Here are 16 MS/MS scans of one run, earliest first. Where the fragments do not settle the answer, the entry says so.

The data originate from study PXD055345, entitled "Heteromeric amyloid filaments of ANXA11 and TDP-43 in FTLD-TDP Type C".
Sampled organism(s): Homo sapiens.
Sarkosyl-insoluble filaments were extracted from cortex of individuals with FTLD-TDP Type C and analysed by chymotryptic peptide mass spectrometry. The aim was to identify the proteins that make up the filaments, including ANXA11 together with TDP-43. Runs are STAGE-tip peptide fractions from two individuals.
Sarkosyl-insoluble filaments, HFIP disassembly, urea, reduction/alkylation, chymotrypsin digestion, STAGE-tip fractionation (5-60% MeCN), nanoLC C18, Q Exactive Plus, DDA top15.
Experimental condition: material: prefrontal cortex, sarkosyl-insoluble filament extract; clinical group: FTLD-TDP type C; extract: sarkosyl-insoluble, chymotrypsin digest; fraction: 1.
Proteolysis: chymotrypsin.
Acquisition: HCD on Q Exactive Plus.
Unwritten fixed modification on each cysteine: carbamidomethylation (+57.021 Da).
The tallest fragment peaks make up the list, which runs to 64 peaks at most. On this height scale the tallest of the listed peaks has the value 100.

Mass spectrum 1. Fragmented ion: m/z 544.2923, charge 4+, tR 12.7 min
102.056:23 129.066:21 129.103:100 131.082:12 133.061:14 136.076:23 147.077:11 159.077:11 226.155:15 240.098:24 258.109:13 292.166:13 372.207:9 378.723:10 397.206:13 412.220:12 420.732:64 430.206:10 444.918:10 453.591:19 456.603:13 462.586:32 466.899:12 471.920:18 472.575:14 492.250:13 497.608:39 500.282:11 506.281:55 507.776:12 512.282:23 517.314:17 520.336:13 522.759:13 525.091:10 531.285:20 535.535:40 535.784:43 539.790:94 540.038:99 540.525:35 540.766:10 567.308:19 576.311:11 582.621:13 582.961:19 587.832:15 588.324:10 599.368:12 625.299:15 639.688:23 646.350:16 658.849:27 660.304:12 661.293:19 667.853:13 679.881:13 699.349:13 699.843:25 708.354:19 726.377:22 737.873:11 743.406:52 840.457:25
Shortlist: {"EQYKEESKKALPPEKKQN": 0.90}
Chemical formula: C95H156N26O32
Error: +1.0 ppm
Bonds covered: 7 of 17
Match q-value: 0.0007
From protein: Heterogeneous nuclear ribonucleoprotein U (HNRNPU, Q00839)
Location: 667-684
Neutral mass: 2173.140 Da
Residues whose order the peaks leave open: E1-Q2, Y3-E6, S7-L11, K15-Q17
Peak assignments:
540.038  precursor-NH3^4
539.790  precursor-H2O^4
420.732  y7^2
743.406  y6
658.849  b11-H2O^2
840.457  y7
240.098  b2-H2O
639.688  y16^3
102.056  a1
136.076  immonium Y
726.377  y6-NH3
517.314  y4
646.350  y5
133.061  y1
667.853  b11^2
292.166  YK internal
258.109  b2
456.603  y12^3
660.304  b5-H2O
412.220  y7-NH3^2
500.282  y4-NH3
372.207  y6^2

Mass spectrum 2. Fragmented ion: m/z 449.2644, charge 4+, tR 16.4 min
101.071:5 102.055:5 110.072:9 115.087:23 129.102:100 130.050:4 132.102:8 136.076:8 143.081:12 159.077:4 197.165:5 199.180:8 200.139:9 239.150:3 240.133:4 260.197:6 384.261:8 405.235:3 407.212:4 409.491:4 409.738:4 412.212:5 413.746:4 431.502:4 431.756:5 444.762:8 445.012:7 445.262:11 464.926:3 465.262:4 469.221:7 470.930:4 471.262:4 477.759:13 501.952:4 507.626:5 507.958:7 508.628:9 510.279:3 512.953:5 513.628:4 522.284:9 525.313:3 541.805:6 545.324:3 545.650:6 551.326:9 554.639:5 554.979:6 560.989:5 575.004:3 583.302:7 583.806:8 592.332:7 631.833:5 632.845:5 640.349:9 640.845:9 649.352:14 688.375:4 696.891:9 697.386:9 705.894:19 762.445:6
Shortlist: {"AAKIINTKKLSARDHQ": 0.99}
Chemical formula: C77H136N26O23
Error: +0.7 ppm
Bonds covered: 8 of 15
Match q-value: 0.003
Neutral mass: 1793.028 Da
Residues whose order the peaks leave open: K9-Q16
Peak assignments:
115.087  a2
705.894  y12^2
649.352  y11^2
477.759  y8^2
143.081  b2
445.262  precursor-NH3^4+i
110.072  immonium H
697.386  y12-NH3^2
551.326  y14^3
640.845  y11-NH3^2
696.891  y12-H2O^2
508.628  y13^3
640.349  y11-H2O^2
384.261  b4
444.762  precursor-H2O^4
445.012  precursor-NH3^4
592.332  y10^2
541.805  y9^2
431.756  y15^4+i
101.071  immonium Q
413.746  y14^4
471.262  y12^3+i
470.930  y12^3
431.502  y15^4
130.050  y1-NH3
575.004  y15^3

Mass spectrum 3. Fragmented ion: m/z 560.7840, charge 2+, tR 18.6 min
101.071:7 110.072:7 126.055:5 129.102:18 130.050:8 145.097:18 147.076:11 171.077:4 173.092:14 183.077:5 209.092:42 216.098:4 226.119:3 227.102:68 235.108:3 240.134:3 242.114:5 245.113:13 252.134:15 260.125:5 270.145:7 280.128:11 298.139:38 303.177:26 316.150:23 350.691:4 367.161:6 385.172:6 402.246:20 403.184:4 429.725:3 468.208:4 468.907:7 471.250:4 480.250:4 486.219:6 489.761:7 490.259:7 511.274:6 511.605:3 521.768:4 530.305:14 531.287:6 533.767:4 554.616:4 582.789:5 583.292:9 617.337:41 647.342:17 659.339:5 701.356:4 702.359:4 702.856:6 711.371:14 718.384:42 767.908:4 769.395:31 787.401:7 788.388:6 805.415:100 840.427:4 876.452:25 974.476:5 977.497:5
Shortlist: none found
Neutral mass: 1119.553 Da

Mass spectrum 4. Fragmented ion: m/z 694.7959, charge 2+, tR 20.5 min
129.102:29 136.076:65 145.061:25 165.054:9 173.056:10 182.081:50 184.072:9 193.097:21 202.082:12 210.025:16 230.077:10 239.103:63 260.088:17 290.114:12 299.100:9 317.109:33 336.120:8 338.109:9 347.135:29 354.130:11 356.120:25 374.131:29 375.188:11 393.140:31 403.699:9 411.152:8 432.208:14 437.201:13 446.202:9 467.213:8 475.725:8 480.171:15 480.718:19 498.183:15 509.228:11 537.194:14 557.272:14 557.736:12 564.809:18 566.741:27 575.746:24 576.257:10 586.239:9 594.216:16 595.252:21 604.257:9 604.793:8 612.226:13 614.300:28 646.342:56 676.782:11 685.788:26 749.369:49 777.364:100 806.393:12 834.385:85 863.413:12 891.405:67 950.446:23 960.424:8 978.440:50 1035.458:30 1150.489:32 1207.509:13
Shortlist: {"GGSR[Dimethyl]GGGGYGGSGDGY": 0.85}
Chemical formula: C56H81N19O23
Error: +1.4 ppm
Bonds covered: 9 of 15
Neutral mass: 1387.577 Da
Residues whose order the peaks leave open: G1-S3, R4-G8
Peak assignments:
777.364  b9
834.385  b10
891.405  b11
136.076  immonium Y
239.103  y2
978.440  b12
182.081  y1
749.369  a9
317.109  GSGD internal
1150.489  b14
393.140  y4-H2O
1035.458  b13
614.300  b8
566.741  b14-H2O^2
685.788  precursor-H2O^2
145.061  GS internal
575.746  b14^2
950.446  a12
595.252  b15-H2O^2
480.718  b12-H2O^2
260.088  SGD internal
594.216  y7-H2O
480.171  y5-H2O
498.183  y5
537.194  y6-H2O
1207.509  b15
612.226  y7
437.201  b11-H2O^2
863.413  a11
202.082  b3
806.393  a10
354.130  y3
509.228  b13-H2O^2
230.077  GDG internal
173.056  GD internal
184.072  b3-H2O
446.202  b11^2
604.257  b15^2
411.152  y4
336.120  y3-H2O
960.424  b12-H2O

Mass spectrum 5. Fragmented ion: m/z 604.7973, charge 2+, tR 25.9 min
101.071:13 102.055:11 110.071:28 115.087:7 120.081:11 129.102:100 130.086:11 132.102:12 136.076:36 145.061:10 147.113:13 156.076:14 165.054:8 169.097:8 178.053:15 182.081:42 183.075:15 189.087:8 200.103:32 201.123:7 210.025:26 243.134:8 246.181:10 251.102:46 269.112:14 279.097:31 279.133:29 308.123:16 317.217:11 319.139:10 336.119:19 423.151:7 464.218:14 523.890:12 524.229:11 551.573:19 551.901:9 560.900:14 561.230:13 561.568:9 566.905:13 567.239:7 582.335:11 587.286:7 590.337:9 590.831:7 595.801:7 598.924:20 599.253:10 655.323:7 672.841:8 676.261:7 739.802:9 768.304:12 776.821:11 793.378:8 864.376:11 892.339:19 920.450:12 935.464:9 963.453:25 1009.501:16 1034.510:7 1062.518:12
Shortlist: unassigned
Neutral mass: 1207.580 Da

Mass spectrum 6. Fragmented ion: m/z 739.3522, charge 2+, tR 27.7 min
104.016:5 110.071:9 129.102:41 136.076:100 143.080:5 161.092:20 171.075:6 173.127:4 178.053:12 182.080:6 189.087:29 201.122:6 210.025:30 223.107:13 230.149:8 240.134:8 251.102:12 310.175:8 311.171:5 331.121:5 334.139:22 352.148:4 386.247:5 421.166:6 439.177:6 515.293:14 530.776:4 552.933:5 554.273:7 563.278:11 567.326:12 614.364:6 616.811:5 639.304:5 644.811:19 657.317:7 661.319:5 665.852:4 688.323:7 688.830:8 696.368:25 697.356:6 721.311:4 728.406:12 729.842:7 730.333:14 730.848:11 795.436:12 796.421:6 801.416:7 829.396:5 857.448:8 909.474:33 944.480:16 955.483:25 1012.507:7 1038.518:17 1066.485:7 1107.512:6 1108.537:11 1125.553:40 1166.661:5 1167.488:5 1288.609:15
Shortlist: {"TSYSENVERTKY selected as M+1": 0.99}
Chemical formula: C63H97N17O24
Bonds covered: 11 of 11
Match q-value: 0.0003
From protein: Protein TANC2 (TANC2, Q9HCD6)
Location: 186-197
Neutral mass: 1476.690 Da (M+1 peak)
Residues whose order the peaks leave open: none
Peak assignments:
136.076  immonium Y
1125.553  y9
909.474  y7
189.087  b2
696.368  y5
334.139  b3-H2O
161.092  a2
644.811  y10^2
1038.518  y8
1288.609  y10
515.293  ERTK internal
730.333  precursor-NH3^2
223.107  SY-CO internal
251.102  SY internal
567.326  y4
795.436  y6
563.278  y9^2
1108.537  y9-NH3
310.175  y2
230.149  TK internal
688.830  y11^2+i
729.842  precursor-H2O^2
1066.485  b9
688.323  y11^2
554.273  y9-H2O^2
182.080  y1
171.075  b2-H2O
439.177  b4
421.166  b4-H2O
331.121  SEN internal
386.247  RTK internal
639.304  b11-H2O^2
352.148  b3

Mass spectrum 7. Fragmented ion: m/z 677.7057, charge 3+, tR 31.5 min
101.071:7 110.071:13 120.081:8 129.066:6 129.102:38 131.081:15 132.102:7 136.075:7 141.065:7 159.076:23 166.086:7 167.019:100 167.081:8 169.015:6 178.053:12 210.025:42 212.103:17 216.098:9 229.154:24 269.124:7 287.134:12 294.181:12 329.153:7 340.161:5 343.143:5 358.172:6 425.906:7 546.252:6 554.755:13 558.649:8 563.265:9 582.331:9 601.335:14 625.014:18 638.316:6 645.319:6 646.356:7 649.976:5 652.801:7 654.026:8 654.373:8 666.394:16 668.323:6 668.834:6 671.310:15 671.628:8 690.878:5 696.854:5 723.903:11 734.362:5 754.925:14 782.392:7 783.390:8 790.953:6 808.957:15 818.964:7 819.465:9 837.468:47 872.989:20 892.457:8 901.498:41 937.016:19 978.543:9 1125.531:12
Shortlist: {"ASAGAGGIDGKPRTSPKSVKF": 0.90}
Chemical formula: C88H147N27O28
Error: +2.2 ppm
Bonds covered: 10 of 20
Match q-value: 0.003
From protein: Mitochondrial 2-oxoglutarate/malate carrier protein (SLC25A11, Q02978)
Location: 5-25
Neutral mass: 2030.095 Da
Residues whose order the peaks leave open: G7-I8, G10-V19
Peak assignments:
837.468  y16^2
901.498  y18^2
159.076  b2
872.989  y17^2
937.016  y19^2
625.014  y19^3
212.103  b3-H2O
666.394  y12^2
131.081  a2
808.957  y15^2
601.335  y18^3
287.134  b4
294.181  y2
723.903  y13^2
216.098  SAG internal
654.026  y20^3
120.081  immonium F
141.065  b2-H2O
269.124  b4-H2O
166.086  y1
358.172  b5
340.161  b5-H2O

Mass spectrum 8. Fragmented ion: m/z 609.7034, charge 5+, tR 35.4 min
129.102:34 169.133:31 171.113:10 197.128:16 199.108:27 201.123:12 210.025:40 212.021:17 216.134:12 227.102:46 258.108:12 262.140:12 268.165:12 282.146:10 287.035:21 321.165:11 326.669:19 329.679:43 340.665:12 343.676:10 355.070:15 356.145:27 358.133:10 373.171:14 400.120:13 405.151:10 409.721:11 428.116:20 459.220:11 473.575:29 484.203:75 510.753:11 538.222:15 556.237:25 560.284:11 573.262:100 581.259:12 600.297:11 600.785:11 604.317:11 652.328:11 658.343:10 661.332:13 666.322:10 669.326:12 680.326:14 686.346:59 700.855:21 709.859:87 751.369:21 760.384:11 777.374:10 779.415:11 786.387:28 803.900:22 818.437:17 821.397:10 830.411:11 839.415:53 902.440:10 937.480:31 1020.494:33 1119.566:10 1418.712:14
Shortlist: {"SKAGDNIPEEQPVASTPTTVSDGENKKDK selected as M+2": 0.98}
Chemical formula: C126H208N36O51
Bonds covered: 14 of 28
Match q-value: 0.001
From protein: Thioredoxin-related transmembrane protein 2 (TMX2, Q9Y320)
Location: 268-296
Neutral mass: 3043.481 Da (M+2 peak)
Residues whose order the peaks leave open: S1-K2, A3-D5, P8-Q11, P12-V13, S21-D22, G23-K27, D28-K29
Peak assignments:
573.262  b6
709.859  y13^2
484.203  PEEQ internal
686.346  b7
839.415  y16^2
227.102  PE internal
129.102  y1-H2O
1020.494  y9
169.133  PV-CO internal
937.480  y18^2
473.575  y13^3
786.387  y22^3
199.108  b2-NH3
356.145  PEE internal
556.237  b6-NH3
803.900  y15^2
700.855  y13-H2O^2
818.437  y7
197.128  PV internal
680.326  PEEQPV internal
1418.712  y13
661.332  y12^2
268.165  PVA internal
581.259  PEEQP internal
258.108  EQ internal
262.140  y2
201.123  TV internal
216.134  b2
669.326  b7-NH3
760.384  y14^2
560.284  y10^2
510.753  y9^2
830.411  y16-H2O^2
652.328  y12-H2O^2
459.220  b5
409.721  y7^2
171.113  VA internal
1119.566  y10
358.133  AGDN internal
343.676  b7^2

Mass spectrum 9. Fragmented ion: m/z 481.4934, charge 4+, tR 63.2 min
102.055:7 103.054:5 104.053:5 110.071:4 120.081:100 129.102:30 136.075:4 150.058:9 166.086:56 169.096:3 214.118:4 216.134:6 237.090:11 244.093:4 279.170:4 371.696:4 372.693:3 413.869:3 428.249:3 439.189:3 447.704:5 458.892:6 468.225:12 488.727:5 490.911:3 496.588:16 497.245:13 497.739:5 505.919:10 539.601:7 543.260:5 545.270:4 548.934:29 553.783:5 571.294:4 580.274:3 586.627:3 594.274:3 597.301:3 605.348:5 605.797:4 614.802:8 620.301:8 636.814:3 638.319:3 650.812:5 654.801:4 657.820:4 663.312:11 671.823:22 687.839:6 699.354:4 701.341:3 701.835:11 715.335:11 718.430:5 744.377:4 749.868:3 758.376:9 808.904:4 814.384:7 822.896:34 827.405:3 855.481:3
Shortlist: {"SKDKNNMQHRYIELF": 0.90}
Chemical formula: C84H131N25O25S
Error: -1.2 ppm
Bonds covered: 6 of 14
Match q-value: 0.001
From protein: Heterogeneous nuclear ribonucleoprotein H3 (HNRNPH3, P31942)
Location: 252-266
Neutral mass: 1921.944 Da
Residues whose order the peaks leave open: S1-K2, D3-R10
Peak assignments:
120.081  immonium F
166.086  y1
822.896  b13^2
548.934  b13^3
468.225  b11^3
701.835  b11^2
505.919  b12^3
758.376  b12^2
620.301  b10^2
102.055  immonium E
814.384  b13-NH3^2
216.134  b2
104.053  immonium M
136.075  immonium Y
110.071  immonium H
279.170  y2
413.869  b10^3
749.868  b12-NH3^2
586.627  b14^3

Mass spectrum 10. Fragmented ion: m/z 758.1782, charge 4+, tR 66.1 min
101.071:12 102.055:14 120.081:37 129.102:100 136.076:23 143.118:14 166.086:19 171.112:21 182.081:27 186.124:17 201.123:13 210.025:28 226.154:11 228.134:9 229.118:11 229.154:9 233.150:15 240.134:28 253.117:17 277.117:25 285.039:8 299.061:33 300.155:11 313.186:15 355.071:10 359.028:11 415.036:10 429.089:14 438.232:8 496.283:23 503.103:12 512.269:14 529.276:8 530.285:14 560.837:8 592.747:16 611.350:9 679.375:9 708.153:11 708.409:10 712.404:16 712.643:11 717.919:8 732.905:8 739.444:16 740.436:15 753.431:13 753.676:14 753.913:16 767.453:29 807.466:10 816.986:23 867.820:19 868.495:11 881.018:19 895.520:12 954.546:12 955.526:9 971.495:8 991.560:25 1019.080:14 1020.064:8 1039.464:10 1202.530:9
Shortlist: {"VAEKPLKEPKTVNVVQFEPSKGAIGKAY selected as M+2": 0.99}
Chemical formula: C139H227N35O40
Bonds covered: 16 of 27
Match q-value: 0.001
From protein: Glycine--tRNA ligase (GARS1, P41250)
Location: 481-508
Neutral mass: 3028.684 Da (M+2 peak)
Residues whose order the peaks leave open: K4-E8, P9-K10, T11-N13, P19-S20, G22-I24, G25-K26
Peak assignments:
120.081  immonium F
767.453  b14^2
182.081  y1
991.560  y10
496.283  y10^2
136.076  immonium Y
816.986  b15^2
171.112  b2
881.018  b16^2
253.117  y2
313.186  VNV internal
1019.080  b18^2
143.118  a2
753.676  precursor-NH3^4+i
102.055  immonium E
753.431  precursor-NH3^4
101.071  immonium Q
954.546  b17^2
895.520  b8
300.155  b3
807.466  y8
679.375  y7
438.232  y4
717.919  b13^2
560.837  b10^2
732.905  y27^4

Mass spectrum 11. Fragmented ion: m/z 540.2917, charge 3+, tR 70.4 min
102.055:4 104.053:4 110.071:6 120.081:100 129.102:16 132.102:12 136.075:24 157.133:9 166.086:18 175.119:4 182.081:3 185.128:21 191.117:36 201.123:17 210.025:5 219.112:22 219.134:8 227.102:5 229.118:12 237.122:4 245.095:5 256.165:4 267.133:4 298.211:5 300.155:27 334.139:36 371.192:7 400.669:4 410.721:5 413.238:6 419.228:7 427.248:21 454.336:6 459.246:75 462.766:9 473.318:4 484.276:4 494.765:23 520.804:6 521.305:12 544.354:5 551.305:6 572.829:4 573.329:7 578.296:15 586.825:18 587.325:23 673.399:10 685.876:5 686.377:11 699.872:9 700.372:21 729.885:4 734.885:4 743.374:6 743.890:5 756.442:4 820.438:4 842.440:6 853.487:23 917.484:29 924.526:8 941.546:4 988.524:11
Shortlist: {"FADIALAPM[Oxidation]EAAKVR": 0.99}
Chemical formula: C72H119N19O21S
Error: -1.0 ppm
Bonds covered: 11 of 14
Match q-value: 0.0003
From protein: Solute carrier family 25 member 3 (SLC25A3, Q00325)
Location: 175-189
Neutral mass: 1617.853 Da
Residues whose order the peaks leave open: F1-A2, A12-V14
Peak assignments:
120.081  immonium F
459.246  y8^2
191.117  a2
334.139  b3
917.484  y8
300.155  ADI internal
853.487  y8-CH4SO
494.765  y9^2
587.325  y11^2+i
219.112  b2
427.248  y8-CH4SO^2
185.128  IA internal
586.825  y11^2
201.123  DI-CO internal
229.118  DI internal
988.524  y9
673.399  y6
157.133  IA-CO internal
462.766  y9-CH4SO^2
924.526  y9-CH4SO
371.192  ADIA internal
413.238  DIAL internal
551.305  y10^2
410.721  y7^2
298.211  IAL internal
544.354  y5
245.095  PM[Oxidation] internal
256.165  ALA internal
175.119  y1
102.055  immonium E
820.438  y7
104.053  immonium M
473.318  y4

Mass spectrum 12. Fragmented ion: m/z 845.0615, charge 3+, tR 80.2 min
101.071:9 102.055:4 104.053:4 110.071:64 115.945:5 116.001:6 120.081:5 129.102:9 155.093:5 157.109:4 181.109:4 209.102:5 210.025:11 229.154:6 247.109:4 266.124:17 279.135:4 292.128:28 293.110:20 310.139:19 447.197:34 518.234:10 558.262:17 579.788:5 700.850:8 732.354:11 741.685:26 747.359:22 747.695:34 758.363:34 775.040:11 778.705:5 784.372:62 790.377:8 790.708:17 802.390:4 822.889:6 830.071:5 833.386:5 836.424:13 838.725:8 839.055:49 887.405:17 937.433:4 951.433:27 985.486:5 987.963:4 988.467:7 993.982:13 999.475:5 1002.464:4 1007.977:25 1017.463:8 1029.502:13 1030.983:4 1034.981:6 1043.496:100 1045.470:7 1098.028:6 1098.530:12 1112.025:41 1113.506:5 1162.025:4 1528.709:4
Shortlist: {"RGQTDLMAERLEDEEQLAHQY selected as M+1": 0.99}
Chemical formula: C105H166N32O39S
Bonds covered: 13 of 20
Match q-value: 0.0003
From protein: Synaptic vesicle glycoprotein 2B (SV2B, Q7L1I2)
Location: 75-95
Neutral mass: 2532.163 Da (M+1 peak)
Residues whose order the peaks leave open: R1-T4, L6-M7, A8-E9, L11-E12, Q20-Y21
Peak assignments:
1043.496  b18^2
110.071  immonium H
784.372  b7-H2O
839.055  precursor-NH3^3
1112.025  b19^2
447.197  y3
758.363  b13^2
292.128  y2-H2O
951.433  b16^2
1007.977  b17^2
293.110  y2-NH3
310.139  y2
887.405  b15^2
558.262  b5
266.124  HQ internal
518.234  y4
101.071  immonium Q
838.725  precursor-H2O^3
1017.463  y8
700.850  b12^2
988.467  y16^2+i
1045.470  y17^2
1034.981  b18-NH3^2
822.889  b14^2
209.102  AH internal
579.788  b10^2
181.109  AH-CO internal
987.963  y16^2
1002.464  b9
104.053  immonium M
802.390  b7
102.055  immonium E

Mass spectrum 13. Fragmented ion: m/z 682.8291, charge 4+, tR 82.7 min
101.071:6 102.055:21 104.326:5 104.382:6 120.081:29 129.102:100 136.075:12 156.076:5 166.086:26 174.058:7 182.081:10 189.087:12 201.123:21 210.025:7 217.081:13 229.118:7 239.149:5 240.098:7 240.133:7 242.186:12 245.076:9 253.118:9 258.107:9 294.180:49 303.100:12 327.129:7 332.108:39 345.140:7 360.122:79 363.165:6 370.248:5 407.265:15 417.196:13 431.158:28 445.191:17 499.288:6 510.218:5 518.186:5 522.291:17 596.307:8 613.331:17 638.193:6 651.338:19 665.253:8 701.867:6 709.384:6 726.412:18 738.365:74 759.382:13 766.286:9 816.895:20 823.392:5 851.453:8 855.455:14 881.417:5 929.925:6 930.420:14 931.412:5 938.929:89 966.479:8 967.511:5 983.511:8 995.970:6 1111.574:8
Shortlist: {"KQLENLEQQKYDDEDISEDIKF selected as M+1": 0.99}
Chemical formula: C118H183N29O45
Bonds covered: 18 of 21
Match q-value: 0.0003
From protein: V-type proton ATPase subunit H (ATP6V1H, Q9UI12)
Location: 316-337
Neutral mass: 2727.287 Da (M+1 peak)
Residues whose order the peaks leave open: K1-L3, K10-Y11
Peak assignments:
938.929  b15^2
738.365  y6
294.180  y2
332.108  SED internal
120.081  b2-H2O^2
166.086  y1
102.055  immonium E
201.123  IS internal
816.895  b13^2
651.338  y5
726.412  b6
522.291  y4
445.191  EDIS internal
613.331  b5
407.265  y3
930.420  b15-NH3^2
855.455  b7
217.081  SE internal
759.382  b12^2
189.087  SE-CO internal
242.186  IK internal
136.075  immonium Y
245.076  DE internal
258.107  EQ internal
1111.574  b9
851.453  y7
596.307  b5-NH3
983.511  b8
966.479  y8
240.133  b2-NH3
229.118  DI internal
240.098  EQ-H2O internal
929.925  b15-H2O^2
101.071  immonium Q
499.288  b4
701.867  b11^2
709.384  b6-NH3
239.149  b2-H2O
370.248  b3
881.417  b14^2

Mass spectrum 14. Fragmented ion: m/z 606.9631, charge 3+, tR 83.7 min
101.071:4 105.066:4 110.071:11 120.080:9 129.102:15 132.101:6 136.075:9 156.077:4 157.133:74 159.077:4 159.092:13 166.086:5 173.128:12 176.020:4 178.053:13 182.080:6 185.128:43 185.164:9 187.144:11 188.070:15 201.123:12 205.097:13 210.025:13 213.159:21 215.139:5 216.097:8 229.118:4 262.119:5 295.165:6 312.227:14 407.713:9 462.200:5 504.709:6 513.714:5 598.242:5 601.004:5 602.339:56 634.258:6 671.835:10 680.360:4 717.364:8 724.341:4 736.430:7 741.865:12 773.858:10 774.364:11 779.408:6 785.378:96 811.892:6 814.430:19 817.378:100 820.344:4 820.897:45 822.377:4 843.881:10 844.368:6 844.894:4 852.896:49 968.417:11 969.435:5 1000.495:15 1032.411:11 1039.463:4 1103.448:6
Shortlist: {"LASGM[Oxidation]ARDWPDARGIW selected as M+1": 0.99}
Chemical formula: C80H120N24O23S
Bonds covered: 9 of 15
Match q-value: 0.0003
Neutral mass: 1817.867 Da (M+1 peak)
Residues whose order the peaks leave open: G4-M5, A6-D8, A12-I15
Peak assignments:
817.378  y14^2
785.378  y14-CH4SO^2
157.133  a2
602.339  y5
852.896  y15^2
820.897  y15-CH4SO^2
185.128  b2
1000.495  y8
205.097  y1
159.092  immonium W
741.865  y13-CH4SO^2
774.364  y13^2+i
773.858  y13^2
671.835  y11^2
407.713  y7^2
717.364  y6
216.097  ASG internal
159.077  AS internal

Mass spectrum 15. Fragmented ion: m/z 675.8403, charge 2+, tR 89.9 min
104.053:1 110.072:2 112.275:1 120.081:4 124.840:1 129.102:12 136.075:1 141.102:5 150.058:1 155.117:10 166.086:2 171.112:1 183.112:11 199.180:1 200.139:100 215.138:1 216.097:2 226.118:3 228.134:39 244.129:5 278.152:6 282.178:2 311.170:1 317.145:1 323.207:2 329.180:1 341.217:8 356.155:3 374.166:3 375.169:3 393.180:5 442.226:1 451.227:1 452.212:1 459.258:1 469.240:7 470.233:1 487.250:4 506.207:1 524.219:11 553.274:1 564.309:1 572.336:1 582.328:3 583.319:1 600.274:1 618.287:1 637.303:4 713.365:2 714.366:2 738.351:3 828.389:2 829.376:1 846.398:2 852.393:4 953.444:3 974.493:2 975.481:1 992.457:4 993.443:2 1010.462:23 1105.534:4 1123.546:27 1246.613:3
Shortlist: {"NILGTNTIMDKM": 0.99}
Chemical formula: C56H99N15O19S2
Error: -1.7 ppm
Bonds covered: 10 of 11
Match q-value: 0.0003
From protein: Heterogeneous nuclear ribonucleoprotein U (HNRNPU, Q00839)
Location: 526-537
Neutral mass: 1349.666 Da
Residues whose order the peaks leave open: N1-I2
Peak assignments:
200.139  a2
228.134  b2
1123.546  y10
1010.462  y9
524.219  y4
341.217  b3
278.152  y2
393.180  y3
244.129  DK internal
1105.534  y10-H2O
637.303  y5
992.457  y9-H2O
852.393  y7
953.444  y8
375.169  y3-H2O
374.166  GTNT internal
738.351  y6
993.443  y9-NH3
216.097  TN internal
323.207  b3-H2O
553.274  y10-H2O^2
506.207  y4-H2O
215.138  TI internal
311.170  NTI-H2O internal
329.180  NTI internal
171.112  LG internal
104.053  immonium M
150.058  y1
317.145  TNT internal

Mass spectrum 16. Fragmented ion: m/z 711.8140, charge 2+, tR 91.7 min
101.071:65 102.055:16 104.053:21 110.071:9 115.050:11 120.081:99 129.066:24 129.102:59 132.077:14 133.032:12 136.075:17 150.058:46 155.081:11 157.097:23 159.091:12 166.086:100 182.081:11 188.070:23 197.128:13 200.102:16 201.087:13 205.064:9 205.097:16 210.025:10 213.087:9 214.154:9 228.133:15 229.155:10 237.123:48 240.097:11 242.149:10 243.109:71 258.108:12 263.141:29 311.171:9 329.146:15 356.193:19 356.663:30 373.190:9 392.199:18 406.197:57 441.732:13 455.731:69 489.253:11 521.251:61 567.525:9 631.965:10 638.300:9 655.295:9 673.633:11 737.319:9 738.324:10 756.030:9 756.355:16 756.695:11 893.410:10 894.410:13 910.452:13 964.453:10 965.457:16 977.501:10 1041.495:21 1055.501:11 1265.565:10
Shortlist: {"GGQITDEMAEQLM": 0.80}
Neutral mass: 1421.613 Da
Peak assignments:
243.109  b3
101.071  immonium Q
150.058  y1
263.141  y2
104.053  immonium M
356.193  b4
102.055  immonium E
115.050  b2
373.190  y3-H2O